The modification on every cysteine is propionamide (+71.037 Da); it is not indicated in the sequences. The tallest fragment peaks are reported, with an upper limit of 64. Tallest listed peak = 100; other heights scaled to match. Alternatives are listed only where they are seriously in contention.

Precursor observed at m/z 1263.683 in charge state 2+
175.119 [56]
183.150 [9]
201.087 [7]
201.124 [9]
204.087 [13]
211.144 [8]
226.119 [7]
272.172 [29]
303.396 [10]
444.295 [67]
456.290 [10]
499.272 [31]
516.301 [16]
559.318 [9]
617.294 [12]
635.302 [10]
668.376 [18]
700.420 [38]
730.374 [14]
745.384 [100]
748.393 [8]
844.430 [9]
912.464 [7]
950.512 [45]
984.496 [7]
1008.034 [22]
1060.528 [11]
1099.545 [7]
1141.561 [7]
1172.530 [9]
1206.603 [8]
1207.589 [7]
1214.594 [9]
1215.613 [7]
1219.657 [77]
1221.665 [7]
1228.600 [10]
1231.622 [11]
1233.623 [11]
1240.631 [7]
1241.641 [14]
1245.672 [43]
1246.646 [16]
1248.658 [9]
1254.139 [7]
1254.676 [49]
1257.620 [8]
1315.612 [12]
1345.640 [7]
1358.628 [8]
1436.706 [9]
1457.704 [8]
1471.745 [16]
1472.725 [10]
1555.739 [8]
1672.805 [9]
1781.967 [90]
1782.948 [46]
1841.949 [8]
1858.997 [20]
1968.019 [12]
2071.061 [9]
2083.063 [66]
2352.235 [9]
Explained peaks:
  175.12 y1
  201.09 int. EA
  201.12 int. LS
  444.30 y4
  559.32 y5
  668.38 b13-H2O^2
  745.38 y7
  950.51 y18^2
  1008.03 y19^2
  1060.53 y10
  1254.68 p-H2O^2
  1781.97 b17
  1968.02 b19
  2083.06 b20
  2352.24 b23
Candidates, best first:
1) VILGEDREATGVLLSIDGEDGIVR - highly likely
Formula: C108H184N30O39
Calculated mass: 2525.3337 Da
Cleavages seen: 7 of 23
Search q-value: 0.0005
Species: Homo sapiens
Observed mass: 2525.351 Da
Stretches of unproven order: V1-E5, R7-L14, S15-D17, G18-E19, G21-V23

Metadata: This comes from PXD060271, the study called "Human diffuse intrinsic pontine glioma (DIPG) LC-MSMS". Source organism: Homo sapiens. The protein sample was treated with trypsin for digestion. The peptide ions were fragmented by HCD; the mass spectrometer was Q Exactive HF.